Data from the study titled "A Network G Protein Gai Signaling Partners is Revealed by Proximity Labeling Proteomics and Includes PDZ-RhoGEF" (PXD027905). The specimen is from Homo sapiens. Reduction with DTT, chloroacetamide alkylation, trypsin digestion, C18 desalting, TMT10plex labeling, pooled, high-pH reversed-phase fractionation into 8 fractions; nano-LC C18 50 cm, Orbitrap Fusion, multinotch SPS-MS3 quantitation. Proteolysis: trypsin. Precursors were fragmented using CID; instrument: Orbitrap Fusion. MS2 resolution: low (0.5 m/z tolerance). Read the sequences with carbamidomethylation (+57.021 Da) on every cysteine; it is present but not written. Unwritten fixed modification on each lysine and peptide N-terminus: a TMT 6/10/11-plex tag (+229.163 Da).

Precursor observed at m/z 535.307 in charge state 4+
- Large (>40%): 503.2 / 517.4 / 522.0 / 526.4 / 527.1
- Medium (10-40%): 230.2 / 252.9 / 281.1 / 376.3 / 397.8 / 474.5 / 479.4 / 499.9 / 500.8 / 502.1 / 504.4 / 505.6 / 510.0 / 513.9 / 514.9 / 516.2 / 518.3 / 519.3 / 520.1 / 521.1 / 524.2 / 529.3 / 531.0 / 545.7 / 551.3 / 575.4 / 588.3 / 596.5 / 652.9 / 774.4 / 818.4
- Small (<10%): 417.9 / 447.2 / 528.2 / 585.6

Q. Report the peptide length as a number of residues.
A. 13 residues in total.

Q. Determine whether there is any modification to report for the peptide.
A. No, none to report.

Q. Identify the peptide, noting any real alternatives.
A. HHSGGEKPFQAQK
Est. probability: 98%
Close rivals: none found

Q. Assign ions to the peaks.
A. {"b10+++": 522.0, "precursor-H2O++++": 531.0, "y3": 575.4, "y6++": 474.5, "y1": 376.3, "b7++": 596.5, "y7++": 652.9, "b2++ or y2++": 252.9, "b6++": 417.9}

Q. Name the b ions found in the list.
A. b6, b7 and b10.

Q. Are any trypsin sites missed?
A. No, none.